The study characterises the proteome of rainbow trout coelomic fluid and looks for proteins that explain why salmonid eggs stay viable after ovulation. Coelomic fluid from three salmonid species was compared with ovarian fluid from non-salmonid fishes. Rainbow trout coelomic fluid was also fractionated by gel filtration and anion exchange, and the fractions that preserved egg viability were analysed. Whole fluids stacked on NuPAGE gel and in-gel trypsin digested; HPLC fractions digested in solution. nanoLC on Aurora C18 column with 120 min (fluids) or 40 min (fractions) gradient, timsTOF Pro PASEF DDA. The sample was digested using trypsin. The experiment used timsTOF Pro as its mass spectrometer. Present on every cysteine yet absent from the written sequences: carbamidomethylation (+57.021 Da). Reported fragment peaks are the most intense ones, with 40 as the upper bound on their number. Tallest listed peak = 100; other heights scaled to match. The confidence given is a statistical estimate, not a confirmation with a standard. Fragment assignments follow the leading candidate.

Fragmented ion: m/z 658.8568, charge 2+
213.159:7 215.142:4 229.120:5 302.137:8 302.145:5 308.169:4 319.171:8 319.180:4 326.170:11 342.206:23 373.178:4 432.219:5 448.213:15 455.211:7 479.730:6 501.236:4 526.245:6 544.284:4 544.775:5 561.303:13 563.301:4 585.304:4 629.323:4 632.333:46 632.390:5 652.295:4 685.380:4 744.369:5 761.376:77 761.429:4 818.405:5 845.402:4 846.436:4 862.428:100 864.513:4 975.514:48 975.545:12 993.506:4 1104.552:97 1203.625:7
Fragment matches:
- 319.171: y3
- 448.213: y4
- 561.303: y5
- 632.333: y6
- 761.376: y7
- 862.428: y8
- 975.514: y9
- 1104.552: y10
- 1203.625: y11
- 213.159: b2
- 342.206: b3
- 685.380: b6
- 302.145: y3-NH3
- 845.402: y8-NH3
- 229.120: internal VE
- 302.137: internal TEA
Potential peptides:
- LVEITEALESGR (99%)
Modified residues: none; Molecular formula: C56H97N15O21; Calculated monoisotopic mass: 1315.6983 Da; Mass error: +0.5 ppm; Intensity explained: 79%; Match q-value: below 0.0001